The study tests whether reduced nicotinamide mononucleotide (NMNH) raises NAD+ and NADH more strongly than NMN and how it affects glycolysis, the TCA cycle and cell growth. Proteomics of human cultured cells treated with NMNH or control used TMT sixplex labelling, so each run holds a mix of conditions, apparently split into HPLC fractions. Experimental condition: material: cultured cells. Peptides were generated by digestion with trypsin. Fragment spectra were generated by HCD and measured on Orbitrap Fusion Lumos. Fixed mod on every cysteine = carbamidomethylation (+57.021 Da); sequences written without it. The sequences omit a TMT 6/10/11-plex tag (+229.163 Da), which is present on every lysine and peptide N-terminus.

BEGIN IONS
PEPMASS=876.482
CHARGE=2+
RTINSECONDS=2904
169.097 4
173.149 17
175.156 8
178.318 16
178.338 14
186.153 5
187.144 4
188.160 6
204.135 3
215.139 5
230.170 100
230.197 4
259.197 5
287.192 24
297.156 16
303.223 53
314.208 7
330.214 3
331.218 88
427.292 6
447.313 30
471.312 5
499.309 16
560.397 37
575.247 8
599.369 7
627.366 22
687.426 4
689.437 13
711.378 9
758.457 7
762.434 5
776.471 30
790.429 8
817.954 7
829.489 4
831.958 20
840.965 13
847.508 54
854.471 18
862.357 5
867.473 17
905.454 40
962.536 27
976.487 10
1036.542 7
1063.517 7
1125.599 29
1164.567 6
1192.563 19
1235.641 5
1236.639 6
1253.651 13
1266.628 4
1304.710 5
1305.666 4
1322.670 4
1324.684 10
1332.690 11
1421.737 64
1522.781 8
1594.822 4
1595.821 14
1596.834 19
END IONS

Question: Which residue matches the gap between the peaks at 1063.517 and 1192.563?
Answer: Gap: 129.046 | Match: glutamate (E) | Residue mass: 129.043

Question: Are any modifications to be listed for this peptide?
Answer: No, there is none to report.

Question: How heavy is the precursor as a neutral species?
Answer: 1750.949 Da, i.e. (m/z − 1.00728) × 2.

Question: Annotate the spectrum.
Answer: 169.097 (internal PA), 230.170 (whole tag), 297.156 (internal PAQ), 303.223 (a1), 331.218 (b1), 447.313 (y2), 471.312 (a3), 499.309 (b3), 560.397 (y3), 575.247 (internal PAQYD), 599.369 (a4), 627.366 (b4), 687.426 (internal SELK), 689.437 (y4), 711.378 (y11^2+), 758.457 (y5-H2O), 762.434 (a5), 776.471 (y5), 790.429 (b5), 829.489 (y6-H2O), 831.958 (b11^2+), 847.508 (y6), 867.473 (precursor-H2O^2+), 905.454 (b6), 962.536 (y7), 976.487 (b7), 1063.517 (b8), 1125.599 (y8), 1164.567 (a9), 1192.563 (b9), 1235.641 (y9-H2O), 1236.639 (y9-NH3), 1253.651 (y9), 1305.666 (b10), 1324.684 (y10), 1421.737 (y11)

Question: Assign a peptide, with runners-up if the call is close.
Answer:
* TPAQYDASELKA [firm, 99%]

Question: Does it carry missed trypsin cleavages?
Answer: No cut occurred after K11, so the count is 1.

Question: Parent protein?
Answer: Annexin A2 (ANXA2, P07355), residues 105 to 116 (other genes whose proteins hold it: 1).

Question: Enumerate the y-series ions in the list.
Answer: y2, y3, y4, y5, y6, y7, y8, y9, y10 and y11.

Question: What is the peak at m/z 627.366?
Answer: m/z 627.366 is labelled b4, which refers to the first 4 residues (TPAQ), charge 1+.